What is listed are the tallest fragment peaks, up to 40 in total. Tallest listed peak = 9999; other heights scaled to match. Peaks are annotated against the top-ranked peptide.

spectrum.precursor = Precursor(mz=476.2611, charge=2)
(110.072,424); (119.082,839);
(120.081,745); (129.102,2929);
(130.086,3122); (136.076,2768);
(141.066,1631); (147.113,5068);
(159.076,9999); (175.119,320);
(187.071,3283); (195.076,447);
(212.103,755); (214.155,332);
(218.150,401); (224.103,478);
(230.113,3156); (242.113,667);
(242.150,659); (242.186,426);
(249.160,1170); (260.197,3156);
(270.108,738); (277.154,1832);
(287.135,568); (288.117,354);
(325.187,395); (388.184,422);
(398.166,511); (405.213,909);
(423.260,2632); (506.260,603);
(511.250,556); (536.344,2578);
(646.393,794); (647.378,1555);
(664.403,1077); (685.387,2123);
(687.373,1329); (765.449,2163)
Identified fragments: 147.11 y1 +K | 260.20 y2 +L | 423.26 y3 +Y | 536.34 y4 +L | 664.40 y5 +Q | 765.45 y6 +T | 187.07 b2 +DA | 288.12 b3 +T | 129.10 y1-H2O | 130.09 y1-NH3 | 242.19 y2-H2O | 647.38 y5-NH3 | 270.11 b3-H2O | 398.17 b4-H2O | 511.25 b5-H2O | 159.08 a2 | 212.10 int. TQ-H2O | 214.16 int. QL-CO | 230.11 int. TQ | 242.15 int. QL | 249.16 int. LY-CO | 277.15 int. LY | 405.21 int. QLY | 506.26 int. TQLY | 136.08 imm. Y
Possible peptides:
* DATQLYLK (0.99)
PTMs: none; Share of listed intensity explained: 82%; Bonds covered: 6 of 7; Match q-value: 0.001

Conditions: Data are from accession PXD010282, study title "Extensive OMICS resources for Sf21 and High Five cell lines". The study's record names Spodoptera frugiperda and Trichoplusia ni. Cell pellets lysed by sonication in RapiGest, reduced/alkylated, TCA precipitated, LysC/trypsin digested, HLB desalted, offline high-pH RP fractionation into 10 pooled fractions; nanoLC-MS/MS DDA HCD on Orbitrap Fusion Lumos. Sample details: strain: Sf21; material: cells; extract: tryptic peptides, high pH reversed-phase prefractionated; method: MaxQuant Andromeda peak list, HCD FTMS. Protein digestion was performed with trypsin. These are deconvoluted peaks, so an ion of higher charge, the precursor included, can appear at its 1+ m/z.